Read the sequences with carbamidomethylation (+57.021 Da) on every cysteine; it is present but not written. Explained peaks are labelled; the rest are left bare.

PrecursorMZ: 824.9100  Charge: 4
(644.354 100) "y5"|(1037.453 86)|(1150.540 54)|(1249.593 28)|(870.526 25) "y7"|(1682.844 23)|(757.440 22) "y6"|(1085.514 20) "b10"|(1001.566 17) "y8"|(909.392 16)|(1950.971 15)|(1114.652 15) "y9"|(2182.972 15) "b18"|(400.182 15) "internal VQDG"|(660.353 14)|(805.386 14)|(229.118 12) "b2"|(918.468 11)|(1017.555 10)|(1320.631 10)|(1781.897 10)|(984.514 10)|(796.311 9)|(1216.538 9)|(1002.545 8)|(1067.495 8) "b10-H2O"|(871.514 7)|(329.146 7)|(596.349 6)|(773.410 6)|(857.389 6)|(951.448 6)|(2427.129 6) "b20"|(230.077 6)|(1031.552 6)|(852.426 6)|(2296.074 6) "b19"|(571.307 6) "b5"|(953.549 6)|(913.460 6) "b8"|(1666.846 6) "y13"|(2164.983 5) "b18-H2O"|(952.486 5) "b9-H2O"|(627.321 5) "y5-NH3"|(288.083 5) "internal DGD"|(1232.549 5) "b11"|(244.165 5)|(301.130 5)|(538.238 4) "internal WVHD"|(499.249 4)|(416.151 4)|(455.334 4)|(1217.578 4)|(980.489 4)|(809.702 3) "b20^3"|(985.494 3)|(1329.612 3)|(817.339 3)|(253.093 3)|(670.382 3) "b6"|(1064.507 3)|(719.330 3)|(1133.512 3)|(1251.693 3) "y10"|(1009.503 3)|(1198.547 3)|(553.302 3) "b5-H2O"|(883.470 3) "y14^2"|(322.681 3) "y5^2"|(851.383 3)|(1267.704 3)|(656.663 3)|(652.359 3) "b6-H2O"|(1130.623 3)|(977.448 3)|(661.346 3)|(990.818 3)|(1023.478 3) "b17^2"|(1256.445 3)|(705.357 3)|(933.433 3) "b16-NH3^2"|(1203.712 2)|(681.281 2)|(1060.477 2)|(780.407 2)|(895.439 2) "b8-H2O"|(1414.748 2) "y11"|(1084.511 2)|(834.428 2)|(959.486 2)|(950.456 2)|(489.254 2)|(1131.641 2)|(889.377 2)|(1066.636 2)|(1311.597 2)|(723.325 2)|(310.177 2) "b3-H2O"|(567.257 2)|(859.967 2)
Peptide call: EVVKDVQDGDM[+15.9949]IWVHDYHLMLLPQMLR (75%) or EVVKDVQDGDMIWVHDYHLM[+15.9949]LLPQMLR (20%)
Source protein: Trehalose-6-phosphate synthase (SMACR_06043, A0A8S8ZHB7)
Protein positions: 137-163
Measured neutral mass: 3295.611 Da

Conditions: Sample from Sordaria macrospora. The sample: strain: R19027 (wild type); genotype: wild type; genome: PRJNA391581; material: mycelium; time: 7 days; medium: BMM liquid medium; method: trypsin digestion, pH 8. The protein sample was treated with trypsin for digestion.